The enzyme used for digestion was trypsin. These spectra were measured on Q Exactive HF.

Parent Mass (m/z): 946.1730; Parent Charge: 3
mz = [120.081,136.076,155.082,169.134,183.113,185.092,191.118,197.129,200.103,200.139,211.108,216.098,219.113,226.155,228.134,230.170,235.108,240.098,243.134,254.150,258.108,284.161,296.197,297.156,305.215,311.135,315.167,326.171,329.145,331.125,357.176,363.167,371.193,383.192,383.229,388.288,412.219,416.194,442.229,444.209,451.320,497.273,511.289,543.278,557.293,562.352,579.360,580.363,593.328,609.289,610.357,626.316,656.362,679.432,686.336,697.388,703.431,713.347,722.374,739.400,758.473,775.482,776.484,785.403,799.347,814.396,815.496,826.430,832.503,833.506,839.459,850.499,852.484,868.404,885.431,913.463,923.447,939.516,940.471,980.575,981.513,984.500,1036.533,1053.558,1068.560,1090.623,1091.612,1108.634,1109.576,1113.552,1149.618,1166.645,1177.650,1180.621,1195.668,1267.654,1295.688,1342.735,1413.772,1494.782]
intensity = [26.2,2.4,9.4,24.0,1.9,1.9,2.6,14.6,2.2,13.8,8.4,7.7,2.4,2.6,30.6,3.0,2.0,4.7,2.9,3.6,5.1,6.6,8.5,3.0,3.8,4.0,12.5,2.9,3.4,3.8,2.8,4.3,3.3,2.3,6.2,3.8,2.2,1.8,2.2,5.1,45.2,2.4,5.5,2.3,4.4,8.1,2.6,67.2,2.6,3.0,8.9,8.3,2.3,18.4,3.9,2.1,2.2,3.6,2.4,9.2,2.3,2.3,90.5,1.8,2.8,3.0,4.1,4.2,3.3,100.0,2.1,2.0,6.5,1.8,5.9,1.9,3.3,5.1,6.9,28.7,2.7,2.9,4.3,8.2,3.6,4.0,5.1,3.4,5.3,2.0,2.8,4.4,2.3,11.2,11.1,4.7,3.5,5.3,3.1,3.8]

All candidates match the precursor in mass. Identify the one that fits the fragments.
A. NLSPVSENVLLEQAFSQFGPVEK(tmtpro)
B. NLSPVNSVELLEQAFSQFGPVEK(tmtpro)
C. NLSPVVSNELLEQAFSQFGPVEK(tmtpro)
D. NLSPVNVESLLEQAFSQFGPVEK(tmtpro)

Choose C, NLSPVVSNELLEQAFSQFGPVEK(tmtpro).

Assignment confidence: confident, 99%
Peak assignments: 120.08 = imm. F | 155.08 = internal GP | 169.13 = internal PV-CO | 185.09 = internal SP | 191.12 = internal AF-CO | 197.13 = internal PV | 200.10 = internal QA | 200.14 = a2 | 211.11 = b2-NH3 | 216.10 = internal SQ | 219.11 = internal AF | 228.13 = b2 | 235.11 = internal FS | 240.10 = internal EQ-H2O | 243.13 = internal EL | 254.15 = internal GPV | 258.11 = internal EQ | 284.16 = internal SPV | 296.20 = internal PVV | 297.16 = b3-H2O | 305.22 = cleaved tag | 311.14 = internal EQA-H2O | 315.17 = b3 | 326.17 = internal PVE | 329.15 = internal EQA | 331.13 = internal SNE | 357.18 = internal NEL | 363.17 = internal FSQ | 371.19 = internal LEQ | 383.19 = internal GPVE | 383.23 = internal SPVV | 412.22 = b4 | 442.23 = internal LEQA | 444.21 = internal SNEL | 451.32 = y1 | 497.27 = internal PVVSN | 511.29 = b5 | 562.35 = y2-H2O | 580.36 = y2 | 593.33 = b6-NH3 | 610.36 = b6 | 626.32 = internal PVVSNE | 679.43 = y3 | 697.39 = b7 | 758.47 = y4-H2O | 776.48 = y4 | 815.50 = y5-H2O | 833.51 = y5 | 923.45 = b9-NH3 | 940.47 = b9 | 980.58 = y6 | 1036.53 = b10-NH3 | 1053.56 = b10 | 1090.62 = y7-H2O | 1091.61 = y7-NH3 | 1108.63 = y7 | 1149.62 = b11-NH3 | 1166.65 = b11 | 1177.65 = y8-H2O | 1195.67 = y8 | 1295.69 = b12 | 1342.74 = y9 | 1413.77 = y10 | 1494.78 = b14